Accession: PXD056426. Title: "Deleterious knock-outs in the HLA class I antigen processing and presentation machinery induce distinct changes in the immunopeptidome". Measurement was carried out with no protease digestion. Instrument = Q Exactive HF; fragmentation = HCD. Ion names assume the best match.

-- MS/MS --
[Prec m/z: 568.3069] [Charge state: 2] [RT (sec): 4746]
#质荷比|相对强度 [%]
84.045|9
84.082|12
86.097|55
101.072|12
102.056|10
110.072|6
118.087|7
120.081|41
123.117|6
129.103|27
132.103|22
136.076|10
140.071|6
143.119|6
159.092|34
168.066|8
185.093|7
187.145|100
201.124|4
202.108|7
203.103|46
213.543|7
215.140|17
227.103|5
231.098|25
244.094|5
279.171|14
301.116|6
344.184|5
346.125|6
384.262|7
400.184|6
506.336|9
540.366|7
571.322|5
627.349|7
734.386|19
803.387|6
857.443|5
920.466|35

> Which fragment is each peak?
[(86.10, "imm(L/I)"), (203.10, "a(2)+"), (120.08, "imm(F)"), (231.10, "b(2)+"), (132.10, "y(1)+"), (279.17, "y(2)+"), (101.07, "imm(Q)"), (84.08, "imm(K-NH3)"), (102.06, "imm(E)"), (84.05, "imm(E-H2O)"), (506.34, "y(4)+"), (384.26, "internal GVKV"), (301.12, "internal DQG"), (400.18, "internal DQGV"), (346.13, "b(3)+"), (857.44, "b(8)+")]

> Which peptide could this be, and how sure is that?
TEDQGVKVFL
Probability correct: 99%
Looks chimeric with: TLWYRAPEV (2+), giving y(1)+ 118.09, b(2)+ 215.14, y(3)+ 344.18, y(5)+ 571.32, y(6)+ 734.39, y(7)+ 920.47